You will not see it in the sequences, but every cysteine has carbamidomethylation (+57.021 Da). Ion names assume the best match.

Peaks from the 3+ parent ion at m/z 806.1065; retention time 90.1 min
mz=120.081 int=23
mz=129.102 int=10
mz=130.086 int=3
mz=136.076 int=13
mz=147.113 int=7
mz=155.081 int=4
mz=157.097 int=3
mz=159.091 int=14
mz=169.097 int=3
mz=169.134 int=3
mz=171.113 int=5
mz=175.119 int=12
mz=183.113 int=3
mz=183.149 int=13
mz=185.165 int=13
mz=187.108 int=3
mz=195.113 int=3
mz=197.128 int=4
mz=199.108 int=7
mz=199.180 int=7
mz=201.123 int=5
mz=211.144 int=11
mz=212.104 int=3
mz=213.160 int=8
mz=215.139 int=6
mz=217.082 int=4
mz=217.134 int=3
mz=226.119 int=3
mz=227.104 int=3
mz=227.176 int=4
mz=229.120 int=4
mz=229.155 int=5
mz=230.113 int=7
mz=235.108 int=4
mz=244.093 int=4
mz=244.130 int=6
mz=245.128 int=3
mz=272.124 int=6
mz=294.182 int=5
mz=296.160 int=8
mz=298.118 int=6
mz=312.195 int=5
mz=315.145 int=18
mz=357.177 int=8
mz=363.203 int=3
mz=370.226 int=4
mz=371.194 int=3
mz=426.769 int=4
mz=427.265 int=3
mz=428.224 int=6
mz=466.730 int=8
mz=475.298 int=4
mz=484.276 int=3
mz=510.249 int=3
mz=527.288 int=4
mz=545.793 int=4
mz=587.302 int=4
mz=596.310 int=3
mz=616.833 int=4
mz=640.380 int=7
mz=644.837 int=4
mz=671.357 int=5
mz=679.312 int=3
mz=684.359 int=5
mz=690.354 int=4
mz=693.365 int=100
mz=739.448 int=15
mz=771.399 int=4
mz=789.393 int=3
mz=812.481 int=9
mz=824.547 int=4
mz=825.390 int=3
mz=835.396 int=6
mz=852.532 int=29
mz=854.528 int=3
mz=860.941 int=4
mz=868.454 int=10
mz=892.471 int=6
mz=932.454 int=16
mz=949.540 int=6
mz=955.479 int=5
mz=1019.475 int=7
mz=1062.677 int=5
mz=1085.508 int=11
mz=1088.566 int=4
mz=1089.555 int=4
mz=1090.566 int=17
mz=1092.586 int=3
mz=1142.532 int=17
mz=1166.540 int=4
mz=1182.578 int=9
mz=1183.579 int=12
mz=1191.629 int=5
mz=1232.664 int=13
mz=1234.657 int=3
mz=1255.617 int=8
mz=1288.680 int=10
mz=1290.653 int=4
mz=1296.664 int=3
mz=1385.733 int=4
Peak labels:
y1	147.113
y6	679.312
y8	835.396
y9	932.454
y9(2+)	466.730
y10	1019.475
y10(2+)	510.249
y11	1166.540
b4	428.224
b5	527.288
b6	640.380
b7	739.448
b7(2+)	370.226
b8	852.532
b8(2+)	426.769
b9(2+)	475.298
b10	1062.677
y1-H2O	129.102
y1-NH3	130.086
y2-NH3	201.123
y8-CH4SO	771.399
y9-CH4SO	868.454
b2-NH3(2+)	120.081
VGD internal	272.124
PIT-H2O internal	294.182
PIT internal	312.195
VEQ internal	357.177
VGDV internal	371.194
Best candidate: RVGDVIVLPITSFSPGVEQM(ox)GAK
ID confidence: firm, 99%
Lower-ranked matches: -
Modified residues: oxidation on M20
Chemical formula: C107H178N28O33S
Calculated monoisotopic mass: 2415.2832 Da
Precursor error: +6.0 ppm
Intensity explained: 29%
Cleavages seen: 13 of 22

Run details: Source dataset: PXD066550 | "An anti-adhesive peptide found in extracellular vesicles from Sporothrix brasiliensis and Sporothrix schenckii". The sample is from Sporothrix sp. Peptides were produced with trypsin as the protease. Instrument = Orbitrap Exploris 480; fragmentation = HCD.